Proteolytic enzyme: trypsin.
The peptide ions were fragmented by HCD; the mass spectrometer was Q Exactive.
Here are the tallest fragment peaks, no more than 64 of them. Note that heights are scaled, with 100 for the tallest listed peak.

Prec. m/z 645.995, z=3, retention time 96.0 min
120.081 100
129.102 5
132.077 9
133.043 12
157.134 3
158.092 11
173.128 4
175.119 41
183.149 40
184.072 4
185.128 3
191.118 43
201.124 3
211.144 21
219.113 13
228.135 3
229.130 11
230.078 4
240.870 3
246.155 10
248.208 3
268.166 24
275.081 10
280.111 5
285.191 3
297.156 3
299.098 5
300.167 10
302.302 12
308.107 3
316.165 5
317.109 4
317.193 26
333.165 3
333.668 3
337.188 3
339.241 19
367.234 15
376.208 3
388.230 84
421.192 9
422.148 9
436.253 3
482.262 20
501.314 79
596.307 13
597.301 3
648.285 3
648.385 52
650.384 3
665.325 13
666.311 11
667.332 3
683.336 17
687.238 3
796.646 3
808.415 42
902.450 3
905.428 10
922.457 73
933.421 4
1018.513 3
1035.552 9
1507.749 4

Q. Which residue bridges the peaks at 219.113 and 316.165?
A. Taking the difference yields 97.052, in agreement with proline (P), residue mass 97.053.

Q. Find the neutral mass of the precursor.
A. 1934.963 Da, the result of (m/z minus 1.00728) times 3.

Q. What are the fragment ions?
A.
y1 +R 175.119
y2 +A 246.155
y3 +A 317.193
y4 +A 388.230
y5 +L 501.314
y6 +F 648.385
y7 +C(+57.02) 808.415
y8 +N 922.457
b2 +AF 219.113
b3 +P 316.165
y1-NH3 158.092
y2-NH3 229.130
y3-NH3 300.167
y8-NH3 905.428
y9-NH3 1018.513
a2 191.118
internal-LA-CO 157.134
internal-SL-CO 173.128
internal-PL-CO 183.149
internal-LA 185.128
internal-SL 201.124
internal-PL 211.144
internal-LN 228.135
internal-DN 230.078
internal-PLG 268.166
internal-NC(+57.02) 275.081
internal-C(+57.02)F-CO 280.111
internal-DNS-H2O 299.098
internal-C(+57.02)F 308.107
internal-DNS 317.109
internal-PLGV 367.234
internal-C(+57.02)FL 421.192
internal-NC(+57.02)F 422.148
internal-PLGVD 482.262
internal-PLGVDN 596.307
immonium F 120.081
immonium C(cam) 133.043

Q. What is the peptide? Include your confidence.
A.
1. AFPLGVDNSLNC(+57.02)FLAAAR (high, 99%)

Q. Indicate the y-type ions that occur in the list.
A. y1, y2, y3, y4, y5, y6, y7 and y8.

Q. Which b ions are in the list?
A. b2 and b3.